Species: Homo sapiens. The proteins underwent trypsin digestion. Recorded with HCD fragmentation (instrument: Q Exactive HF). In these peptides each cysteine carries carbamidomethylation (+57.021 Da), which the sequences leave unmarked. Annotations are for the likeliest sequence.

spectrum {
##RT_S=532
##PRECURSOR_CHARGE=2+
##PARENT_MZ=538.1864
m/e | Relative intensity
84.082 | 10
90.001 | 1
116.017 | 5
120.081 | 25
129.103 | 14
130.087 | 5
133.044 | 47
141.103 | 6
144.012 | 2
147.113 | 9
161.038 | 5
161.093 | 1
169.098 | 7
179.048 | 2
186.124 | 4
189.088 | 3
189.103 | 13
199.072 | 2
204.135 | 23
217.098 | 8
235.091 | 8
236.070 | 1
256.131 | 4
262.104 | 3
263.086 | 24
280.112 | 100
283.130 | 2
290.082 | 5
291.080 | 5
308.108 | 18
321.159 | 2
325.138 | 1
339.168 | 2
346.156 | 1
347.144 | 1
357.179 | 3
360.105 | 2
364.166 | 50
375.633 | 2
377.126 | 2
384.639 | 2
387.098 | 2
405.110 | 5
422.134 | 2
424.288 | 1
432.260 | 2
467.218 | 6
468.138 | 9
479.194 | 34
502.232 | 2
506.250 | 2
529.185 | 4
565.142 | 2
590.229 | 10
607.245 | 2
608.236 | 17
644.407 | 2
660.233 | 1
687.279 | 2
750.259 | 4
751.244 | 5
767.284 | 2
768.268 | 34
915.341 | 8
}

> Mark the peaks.
m/z 147.113: y1 +K
m/z 204.135: y2 +G
m/z 364.166: y3 +C
m/z 479.194: y4 +N[Deamidated]
m/z 608.236: y5 +E
m/z 768.268: y6 +C
m/z 384.639: y6++
m/z 915.341: y7 +F
m/z 308.108: b2 +CF
m/z 468.138: b3 +C
m/z 129.103: y1-H2O
m/z 130.087: y1-NH3
m/z 186.124: y2-H2O
m/z 346.156: y3-H2O
m/z 590.229: y5-H2O
m/z 750.259: y6-H2O
m/z 751.244: y6-NH3
m/z 375.633: y6-H2O++
m/z 133.044: a1
m/z 280.112: a2
m/z 529.185: precursor-H2O++
m/z 290.082: internal-CE
m/z 387.098: internal-CEN[Deamidated]-H2O
m/z 405.110: internal-CEN[Deamidated]
m/z 565.142: internal-CEN[Deamidated]C
m/z 84.082: immonium K-NH3
m/z 120.081: immonium F

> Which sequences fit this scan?
CFCEN[Deamidated]CGK, probability 0.99

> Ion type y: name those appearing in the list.
y1, y2, y3, y4, y5, y6 and y7.